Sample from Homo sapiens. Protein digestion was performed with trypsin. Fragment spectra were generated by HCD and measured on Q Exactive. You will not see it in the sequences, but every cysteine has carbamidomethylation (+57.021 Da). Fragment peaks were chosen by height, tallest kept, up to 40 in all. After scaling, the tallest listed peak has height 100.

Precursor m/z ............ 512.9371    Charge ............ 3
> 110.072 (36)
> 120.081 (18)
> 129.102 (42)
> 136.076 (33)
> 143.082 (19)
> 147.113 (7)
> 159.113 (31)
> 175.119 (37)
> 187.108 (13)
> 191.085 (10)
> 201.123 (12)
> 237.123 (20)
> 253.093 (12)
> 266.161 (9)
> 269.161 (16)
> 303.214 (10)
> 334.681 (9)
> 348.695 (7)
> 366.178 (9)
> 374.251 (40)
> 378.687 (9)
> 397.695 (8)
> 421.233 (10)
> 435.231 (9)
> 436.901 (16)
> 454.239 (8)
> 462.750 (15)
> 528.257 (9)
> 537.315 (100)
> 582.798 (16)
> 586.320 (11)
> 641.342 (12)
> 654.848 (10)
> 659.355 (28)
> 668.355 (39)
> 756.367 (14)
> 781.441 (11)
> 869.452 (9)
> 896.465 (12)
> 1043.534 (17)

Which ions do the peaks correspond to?
y4 (537.32) | y3 (374.25) | y5 (668.36) | y1 (175.12) | immonium H (110.07) | immonium Y (136.08) | immonium F (120.08) | y8 (1043.53) | y10(3+) (436.90) | y4(2+) (269.16) | b6 (756.37) | internal DH (253.09) | y7 (896.47) | b5 (641.34) | a2 (201.12) | y6 (781.44) | y9(2+) (586.32) | y10(2+) (654.85) | y2 (303.21) | b7 (869.45) | internal DHKF (528.26) | b3 (366.18) | y5(2+) (334.68) | b7(2+) (435.23) | internal HK (266.16) | b6(2+) (378.69)

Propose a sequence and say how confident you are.
1. LDHKFDLMYAKR - 0.99